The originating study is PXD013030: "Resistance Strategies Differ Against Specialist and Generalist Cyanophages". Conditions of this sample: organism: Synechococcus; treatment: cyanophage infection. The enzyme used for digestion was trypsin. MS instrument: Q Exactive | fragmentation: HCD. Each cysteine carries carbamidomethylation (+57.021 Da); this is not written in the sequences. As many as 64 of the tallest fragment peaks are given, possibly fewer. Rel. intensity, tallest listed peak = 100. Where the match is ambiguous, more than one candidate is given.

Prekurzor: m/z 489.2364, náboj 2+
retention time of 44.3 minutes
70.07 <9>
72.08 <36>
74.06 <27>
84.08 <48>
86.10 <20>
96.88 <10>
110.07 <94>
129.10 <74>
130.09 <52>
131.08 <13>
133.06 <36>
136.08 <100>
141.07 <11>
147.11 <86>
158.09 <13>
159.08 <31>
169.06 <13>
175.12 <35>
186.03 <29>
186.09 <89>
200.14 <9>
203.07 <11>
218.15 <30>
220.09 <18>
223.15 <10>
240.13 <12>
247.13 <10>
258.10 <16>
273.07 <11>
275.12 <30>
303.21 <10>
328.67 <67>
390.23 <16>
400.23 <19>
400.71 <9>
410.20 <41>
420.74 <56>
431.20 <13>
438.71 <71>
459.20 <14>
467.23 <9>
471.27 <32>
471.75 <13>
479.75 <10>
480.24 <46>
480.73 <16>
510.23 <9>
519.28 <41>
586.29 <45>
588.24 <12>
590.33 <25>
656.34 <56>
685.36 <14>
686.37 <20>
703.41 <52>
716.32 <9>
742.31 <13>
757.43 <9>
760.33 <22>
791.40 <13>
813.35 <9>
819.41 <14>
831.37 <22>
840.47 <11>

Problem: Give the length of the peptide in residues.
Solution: 9 amino acid residues.

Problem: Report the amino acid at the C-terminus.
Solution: K (lysine).

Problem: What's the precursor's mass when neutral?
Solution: Neutral mass = 2 × (m/z − 1.00728) = 976.458 Da.

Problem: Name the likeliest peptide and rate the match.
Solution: TGYHETAAK, probability 90%

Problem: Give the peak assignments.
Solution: 147.11: y1; 218.15: y2; 390.23: y4; 519.28: y5; 656.34: y6; 328.67: y6^2; 819.41: y7; 410.20: y7^2; 438.71: y8^2; 159.08: b2; 459.20: b4; 588.24: b5; 760.33: b7; 831.37: b8; 129.10: y1-H2O; 130.09: y1-NH3; 200.14: y2-H2O; 141.07: b2-H2O; 742.31: b7-H2O; 813.35: b8-H2O; 74.06: a1; 131.08: a2; 431.20: a4; 480.24: p-H2O^2; 84.08: imm. K-NH3; 110.07: imm. H; 136.08: imm. Y

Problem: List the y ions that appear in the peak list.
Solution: y1, y2, y4, y5, y6, y7 and y8.

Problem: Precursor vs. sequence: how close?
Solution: The calculated m/z comes out at 489.2380, for an error of -3.2 ppm.